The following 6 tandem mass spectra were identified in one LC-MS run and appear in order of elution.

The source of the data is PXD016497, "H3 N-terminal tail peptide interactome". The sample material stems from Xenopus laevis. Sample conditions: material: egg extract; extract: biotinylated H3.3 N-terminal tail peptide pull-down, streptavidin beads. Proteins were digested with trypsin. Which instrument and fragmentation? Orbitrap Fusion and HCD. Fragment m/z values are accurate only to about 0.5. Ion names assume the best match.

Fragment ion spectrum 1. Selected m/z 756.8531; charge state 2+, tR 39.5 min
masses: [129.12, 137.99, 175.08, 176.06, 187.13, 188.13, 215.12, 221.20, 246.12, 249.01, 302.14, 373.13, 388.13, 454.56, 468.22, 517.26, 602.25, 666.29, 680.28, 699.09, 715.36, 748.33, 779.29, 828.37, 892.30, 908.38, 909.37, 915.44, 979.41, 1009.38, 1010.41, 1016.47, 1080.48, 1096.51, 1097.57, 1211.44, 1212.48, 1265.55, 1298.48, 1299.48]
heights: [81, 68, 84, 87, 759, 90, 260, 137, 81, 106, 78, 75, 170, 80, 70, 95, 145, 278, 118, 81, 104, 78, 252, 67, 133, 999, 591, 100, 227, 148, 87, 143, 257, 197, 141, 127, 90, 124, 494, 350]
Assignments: 175.08: y1, 187.13: a2, 215.12: b2, 302.14: b3, 388.13: y4, 454.56: y8++, 517.26: y5, 680.28: y6, 908.38: y8, 909.37: y8 isotope, 1009.38: y9, 1010.41: y9 isotope, 1096.51: y10, 1097.57: y10 isotope, 1211.44: y11, 1212.48: y11 isotope, 1298.48: y12, 1299.48: y12 isotope
Matches:
1) TLSDSTPMYEGVGR (high, 99%)
Molecular formula: C63H101N17O24S | Bonds covered: 9 of 13

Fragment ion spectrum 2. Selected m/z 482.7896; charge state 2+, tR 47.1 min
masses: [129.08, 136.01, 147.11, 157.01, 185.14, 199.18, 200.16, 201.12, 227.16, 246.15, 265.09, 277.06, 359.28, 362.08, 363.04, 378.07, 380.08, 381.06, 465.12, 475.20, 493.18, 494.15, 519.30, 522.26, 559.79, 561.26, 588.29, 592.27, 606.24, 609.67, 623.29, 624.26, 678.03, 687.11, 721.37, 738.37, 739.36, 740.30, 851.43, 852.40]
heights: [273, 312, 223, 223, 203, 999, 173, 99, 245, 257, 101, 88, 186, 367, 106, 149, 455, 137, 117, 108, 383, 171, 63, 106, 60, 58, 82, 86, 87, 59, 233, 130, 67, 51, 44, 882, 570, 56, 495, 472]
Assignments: 129.08: y1-H2O, 136.01: imm(Y), 147.11: y1, 199.18: a2, 227.16: b2, 246.15: y2, 359.28: y3, 522.26: y4, 588.29: b5-H2O, 606.24: b5, 623.29: y5, 721.37: y6-NH3, 738.37: y6, 851.43: y7
Matches:
1) ILDTYLVK (high, 99%)
Molecular formula: C46H77N9O13 | Bonds covered: 7 of 7

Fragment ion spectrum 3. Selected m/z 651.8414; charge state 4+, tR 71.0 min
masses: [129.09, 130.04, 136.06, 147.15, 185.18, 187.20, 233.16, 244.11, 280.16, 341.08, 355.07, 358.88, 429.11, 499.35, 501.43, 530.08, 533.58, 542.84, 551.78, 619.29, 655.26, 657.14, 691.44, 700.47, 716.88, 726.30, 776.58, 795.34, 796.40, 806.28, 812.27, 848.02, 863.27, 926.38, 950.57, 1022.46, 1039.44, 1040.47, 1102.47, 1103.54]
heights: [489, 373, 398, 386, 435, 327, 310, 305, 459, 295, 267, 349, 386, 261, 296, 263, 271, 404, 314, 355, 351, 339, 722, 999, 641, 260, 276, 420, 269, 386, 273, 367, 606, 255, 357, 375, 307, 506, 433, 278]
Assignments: 129.09: y1-H2O, 136.06: imm(Y), 147.15: y1, 187.20: y3++, 244.11: y4++, 355.07: y3-H2O, 501.43: b8++, 551.78: b9++, 619.29: b18+++ or b5-NH3, 657.14: b11++, 700.47: b12++, 776.58: b22-H2O+++, 806.28: y7, 863.27: y8, 950.57: y9, 1102.47: b9, 1103.54: b9 isotope
Matches:
1) EHRNVSDYTPLSLAASGGYVNIIK (high, 99%)
Molecular formula: C115H182N32O37 | Bonds covered: 10 of 23

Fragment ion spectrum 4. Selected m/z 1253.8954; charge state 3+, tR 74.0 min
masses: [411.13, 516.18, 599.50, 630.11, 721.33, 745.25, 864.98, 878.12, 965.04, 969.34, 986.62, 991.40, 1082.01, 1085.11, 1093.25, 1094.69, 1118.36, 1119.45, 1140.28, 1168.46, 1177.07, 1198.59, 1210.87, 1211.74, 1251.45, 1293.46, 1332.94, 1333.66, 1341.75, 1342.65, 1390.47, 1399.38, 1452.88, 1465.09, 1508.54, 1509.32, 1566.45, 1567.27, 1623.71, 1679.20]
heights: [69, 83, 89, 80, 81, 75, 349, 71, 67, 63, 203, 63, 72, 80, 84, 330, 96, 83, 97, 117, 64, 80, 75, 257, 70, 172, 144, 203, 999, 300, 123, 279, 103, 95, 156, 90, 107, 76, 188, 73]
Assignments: 630.11: b6, 721.33: y12++, 745.25: b7, 864.98: y15++, 986.62: y17++, 1094.69: y19++, 1168.46: y20++, 1198.59: y10, 1211.74: y21++, 1293.46: y22++, 1332.94: y23-H2O++ or y23-NH3++, 1341.75: y23++, 1390.47: y24-H2O++ or y24-NH3++, 1399.38: y24++, 1465.09: y25++, 1508.54: y26++, 1623.71: y28++ or y14-H2O
Matches:
1) IADSQDDSMDPYSFSEQDSSLNENLSQSLRPQR (fairly high, 90%)
Molecular formula: C154H239N45O63S | Bonds covered: 13 of 32

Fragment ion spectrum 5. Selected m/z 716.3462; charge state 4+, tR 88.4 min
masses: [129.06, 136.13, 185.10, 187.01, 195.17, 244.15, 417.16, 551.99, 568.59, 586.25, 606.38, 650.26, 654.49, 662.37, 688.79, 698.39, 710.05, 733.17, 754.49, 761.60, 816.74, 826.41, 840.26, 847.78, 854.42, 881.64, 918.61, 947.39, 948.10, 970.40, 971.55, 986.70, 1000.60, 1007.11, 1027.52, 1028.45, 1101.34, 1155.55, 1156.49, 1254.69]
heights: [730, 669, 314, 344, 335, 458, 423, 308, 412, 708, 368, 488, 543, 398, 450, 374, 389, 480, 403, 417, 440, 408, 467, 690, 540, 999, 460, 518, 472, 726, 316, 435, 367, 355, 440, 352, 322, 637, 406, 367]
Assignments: 136.13: imm(Y), 417.16: y3, 662.37: y5, 733.17: y6, 816.74: y14++, 854.42: b15++, 881.64: y15++, 918.61: b16++, 947.39: y16++, 970.40: b8, 971.55: b8 isotope, 1027.52: y8, 1028.45: y8 isotope, 1101.34: b9 or b19++, 1155.55: y9, 1156.49: y9 isotope, 1254.69: y10
Matches:
1) LKQENDELMELAGHVQYMANMIER (fairly high, 90%)
Molecular formula: C121H196N34O40S3 | Bonds covered: 9 of 23

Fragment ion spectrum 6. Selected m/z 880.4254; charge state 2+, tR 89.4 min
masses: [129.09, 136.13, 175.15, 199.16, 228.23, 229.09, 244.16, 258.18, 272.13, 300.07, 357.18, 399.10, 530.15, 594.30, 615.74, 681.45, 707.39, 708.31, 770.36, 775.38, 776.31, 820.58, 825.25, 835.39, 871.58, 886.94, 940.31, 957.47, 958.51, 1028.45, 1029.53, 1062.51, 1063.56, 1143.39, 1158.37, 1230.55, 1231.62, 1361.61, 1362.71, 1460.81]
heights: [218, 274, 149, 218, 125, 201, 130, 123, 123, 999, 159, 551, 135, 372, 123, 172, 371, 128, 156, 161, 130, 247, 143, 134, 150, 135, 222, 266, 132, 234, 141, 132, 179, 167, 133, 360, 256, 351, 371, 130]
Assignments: 175.15: y1, 229.09: b2, 258.18: y2-H2O, 272.13: a3, 300.07: b3, 399.10: b4, 530.15: b5, 594.30: y5, 615.74: y11++, 681.45: y12++, 707.39: y6, 708.31: y6 isotope, 820.58: y7, 871.58: prec-H2O++, 940.31: b9, 957.47: y8, 958.51: y8 isotope, 1028.45: y9, 1029.53: y9 isotope, 1143.39: y10, 1230.55: y11, 1231.62: y11 isotope, 1361.61: y12, 1362.71: y12 isotope, 1460.81: y13
Matches:
1) (+42.01)-ADAVMSDAHLLGFNTR (high, 99%)
Molecular formula: C75H118N22O25S | Bonds covered: 11 of 15